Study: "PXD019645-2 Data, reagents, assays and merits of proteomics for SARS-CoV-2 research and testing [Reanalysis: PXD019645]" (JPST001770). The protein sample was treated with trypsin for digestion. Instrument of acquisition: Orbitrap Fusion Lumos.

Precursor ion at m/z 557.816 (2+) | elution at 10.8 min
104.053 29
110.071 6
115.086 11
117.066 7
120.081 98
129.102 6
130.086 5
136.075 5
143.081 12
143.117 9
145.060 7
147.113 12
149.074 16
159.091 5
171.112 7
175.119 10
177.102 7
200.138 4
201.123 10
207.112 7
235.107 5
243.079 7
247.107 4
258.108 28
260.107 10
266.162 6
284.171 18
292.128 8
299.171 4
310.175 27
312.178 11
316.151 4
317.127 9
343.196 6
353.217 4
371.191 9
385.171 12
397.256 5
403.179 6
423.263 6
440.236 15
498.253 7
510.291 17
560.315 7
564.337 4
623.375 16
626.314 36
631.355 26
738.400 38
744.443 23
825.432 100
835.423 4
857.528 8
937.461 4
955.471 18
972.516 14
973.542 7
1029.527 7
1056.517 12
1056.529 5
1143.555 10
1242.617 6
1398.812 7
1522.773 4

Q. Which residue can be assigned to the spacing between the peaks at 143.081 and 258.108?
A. The residue matching the gap of 115.027 is aspartate (D), residue mass 115.027.

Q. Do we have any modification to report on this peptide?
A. No, nothing to report.

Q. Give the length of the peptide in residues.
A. Peptide length = 10 residues.

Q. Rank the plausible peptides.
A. AADLLAYIHK (99%)

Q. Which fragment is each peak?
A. immonium H 110.071, a2 115.086, y1-H2O 129.102, y1-NH3 130.086, immonium Y 136.075, b2 143.081, y1 147.113, b3 258.108, y2-H2O 266.162, y2 284.171, a4 343.196, b4 371.191, y3 397.256, y4 560.315, y5 631.355, y6 744.443, y7 857.528
Another precursor seems to contribute: MQGLVSTESLWQHR (3+), giving y1 175.119, b2 260.107, y2 312.178, b3 317.127, y3 440.236, y4 626.314, y7 955.471, y8 1056.517, y9 1143.555, y10 1242.617